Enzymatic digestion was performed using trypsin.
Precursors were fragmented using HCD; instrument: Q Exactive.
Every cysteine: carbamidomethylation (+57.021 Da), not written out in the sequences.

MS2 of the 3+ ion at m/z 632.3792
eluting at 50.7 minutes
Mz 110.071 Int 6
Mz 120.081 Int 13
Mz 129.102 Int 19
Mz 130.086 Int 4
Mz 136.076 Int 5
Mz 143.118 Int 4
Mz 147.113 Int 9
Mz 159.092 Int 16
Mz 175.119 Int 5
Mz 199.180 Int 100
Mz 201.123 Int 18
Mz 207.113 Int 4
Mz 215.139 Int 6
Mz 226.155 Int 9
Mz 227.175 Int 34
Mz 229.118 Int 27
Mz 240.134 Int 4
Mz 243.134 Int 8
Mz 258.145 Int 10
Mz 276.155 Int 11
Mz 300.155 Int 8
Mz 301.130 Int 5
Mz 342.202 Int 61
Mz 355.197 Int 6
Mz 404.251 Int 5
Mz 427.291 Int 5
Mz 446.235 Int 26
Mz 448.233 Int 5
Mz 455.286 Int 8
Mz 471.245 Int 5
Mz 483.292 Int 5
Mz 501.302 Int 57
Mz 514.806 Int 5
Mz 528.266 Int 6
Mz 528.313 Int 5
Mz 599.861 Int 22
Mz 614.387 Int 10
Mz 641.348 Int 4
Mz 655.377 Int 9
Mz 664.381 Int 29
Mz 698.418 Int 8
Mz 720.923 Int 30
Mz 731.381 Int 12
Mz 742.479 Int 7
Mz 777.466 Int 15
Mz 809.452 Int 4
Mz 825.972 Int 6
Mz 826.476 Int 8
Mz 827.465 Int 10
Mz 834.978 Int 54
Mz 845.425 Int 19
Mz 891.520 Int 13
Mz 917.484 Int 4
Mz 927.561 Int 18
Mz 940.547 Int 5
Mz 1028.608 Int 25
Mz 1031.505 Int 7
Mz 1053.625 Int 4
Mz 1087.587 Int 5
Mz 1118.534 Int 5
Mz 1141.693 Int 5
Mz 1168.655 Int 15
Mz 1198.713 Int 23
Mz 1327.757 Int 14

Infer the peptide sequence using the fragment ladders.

The precursor appears at m/z 632.3792 with charge 3+; its neutral mass is 1894.116 Da.

We read the y series from the C-terminus, starting from water plus a proton (19.018):
y1 147.113: +128.095 = K
y2 276.155: +129.042 = E
y3 404.251: +128.096 = K
y4 501.302: +97.051 = P
y5 614.387: +113.085 = L/I
y6 742.479: +128.092 = K
y8 927.561: +185.082 = perhaps A + N, or G + Q (order unknown)
y9 1028.608: +101.047 = T
y10 1141.693: +113.085 = L/I
y11 1198.713: +57.020 = G
y12 1327.757: +129.044 = E
End of the y ladder to MH+: 567.37 = an unresolved gap

b ions in order from the N-terminus, measured from a proton (1.007):
b2 227.175: +226.168 = a mass that would fit L/I + L/I
b3 342.202: +115.027 = D
b4 455.286: +113.084 = L/I

Between the cleavages of b 455.286 and y 1327.757, by the precursor mass: 113.09 = L/I

These steps get as far as <226.168>DLLEGLT<185.082>KLPKEK, leaving the gaps open. Mass does not tell L from I, so L stands for either.

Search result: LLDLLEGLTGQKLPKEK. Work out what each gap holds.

226.168 Da is LL, whose residues add up to 226.168.
185.082 Da is GQ, whose residues add up to 185.080.
Whole peptide: calculated 1894.114 Da, measured 1894.116.

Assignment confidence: secure
Matched peaks:
ion	m/z
y1-H2O	129.102
y1-NH3	130.086
y1	147.113
a2	199.180
int LD-CO	201.123
int LT	215.139
int PK	226.155
b2	227.175
int LD	229.118
int LE	243.134
y2-H2O	258.145
y2	276.155
int LEG	300.155
b3	342.202
int PKE	355.197
y3	404.251
a4	427.291
b4	455.286
int DLLE	471.245
y4-H2O	483.292
y4	501.302
y9++	514.806
y11++	599.861
y5	614.387
y12-H2O++	655.377
y12++	664.381
y13++	720.923
y6	742.479
y14++	777.466
y15-H2O++	825.972
y15-H2O++ 13C	826.476
y15++	834.978
y16++	891.520
y8	927.561
y9	1028.608
y10	1141.693
y11	1198.713
y12	1327.757